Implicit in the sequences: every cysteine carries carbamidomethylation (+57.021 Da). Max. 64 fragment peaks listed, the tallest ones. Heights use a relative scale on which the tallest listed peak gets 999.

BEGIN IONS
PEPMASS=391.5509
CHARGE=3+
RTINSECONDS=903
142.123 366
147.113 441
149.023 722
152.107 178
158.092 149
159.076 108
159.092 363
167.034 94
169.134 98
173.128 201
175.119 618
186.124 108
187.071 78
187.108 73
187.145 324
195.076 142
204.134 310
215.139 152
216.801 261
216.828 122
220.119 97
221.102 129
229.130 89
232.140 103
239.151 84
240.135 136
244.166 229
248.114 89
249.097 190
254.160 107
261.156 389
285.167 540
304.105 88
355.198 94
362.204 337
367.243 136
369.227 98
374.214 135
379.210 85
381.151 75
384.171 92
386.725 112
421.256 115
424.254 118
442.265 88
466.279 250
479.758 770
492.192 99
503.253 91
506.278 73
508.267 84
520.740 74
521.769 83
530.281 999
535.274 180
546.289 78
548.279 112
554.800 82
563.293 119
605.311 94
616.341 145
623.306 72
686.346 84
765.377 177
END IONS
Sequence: LTGERLEQAR (prob. 99%)
Modifications: none
Formula: C48H85N17O17
Precursor mass error: -0.1 ppm
Backbone bonds with an ion: 7 of 9
Measured neutral mass: 1171.631 Da
Specificity: one end was not made by the enzyme
Residues the ladder does not order: G3-E4, Q8-A9
Fragment matches: {"175.119": "y1 +R", "374.214": "y3 +QA", "503.253": "y4 +E", "616.341": "y5 +L", "386.725": "y6++ +R", "479.758": "y8++ +GE", "530.281": "y9++ +T", "215.139": "b2 +LT", "158.092": "y1-NH3", "229.130": "y2-NH3", "521.769": "y9-NH3++", "187.145": "a2", "244.166": "a3"}

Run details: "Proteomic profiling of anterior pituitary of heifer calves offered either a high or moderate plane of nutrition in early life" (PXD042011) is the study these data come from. The sample analysed here came from Bos taurus. The proteins underwent trypsin digestion. Fragmentation was carried out by HCD, with Q Exactive HF as the instrument.